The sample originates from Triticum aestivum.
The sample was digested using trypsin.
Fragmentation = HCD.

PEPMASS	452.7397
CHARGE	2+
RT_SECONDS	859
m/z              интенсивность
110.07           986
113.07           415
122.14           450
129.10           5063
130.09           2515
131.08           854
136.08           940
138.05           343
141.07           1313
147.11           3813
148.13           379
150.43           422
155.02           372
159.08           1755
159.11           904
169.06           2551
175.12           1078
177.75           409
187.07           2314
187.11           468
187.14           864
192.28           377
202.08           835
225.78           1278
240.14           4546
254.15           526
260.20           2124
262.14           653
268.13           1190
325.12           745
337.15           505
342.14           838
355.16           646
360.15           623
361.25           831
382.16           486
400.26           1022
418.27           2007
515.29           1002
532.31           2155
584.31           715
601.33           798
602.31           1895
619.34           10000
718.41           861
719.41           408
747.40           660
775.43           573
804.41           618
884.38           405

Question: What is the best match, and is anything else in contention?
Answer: EGVSNGTLK [almost certain]

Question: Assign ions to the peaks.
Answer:
- 129.10: y1-H2O
- 130.09: y1-NH3
- 147.11: y1
- 159.08: a2
- 159.11: internal VS-CO
- 169.06: b2-H2O
- 187.07: b2
- 187.11: internal VS
- 202.08: internal SN
- 260.20: y2
- 268.13: b3-H2O
- 355.16: b4-H2O
- 360.15: internal SNGT
- 361.25: y3
- 400.26: y4-H2O
- 418.27: y4
- 515.29: y5-NH3
- 532.31: y5
- 601.33: y6-H2O
- 602.31: y6-NH3
- 619.34: y6
- 718.41: y7
- 775.43: y8

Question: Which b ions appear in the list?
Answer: b2.

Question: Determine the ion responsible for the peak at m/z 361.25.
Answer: The peak at m/z 361.25 is assigned to y3, which represents the last 3 residues (TLK), charge 1+.

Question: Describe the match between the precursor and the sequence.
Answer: Since the calculated m/z is 452.7404, the error works out to -1.5 ppm.

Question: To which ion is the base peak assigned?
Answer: The annotation at m/z 619.34 is y6, which stands for the last 6 residues (SNGTLK), charge 1+.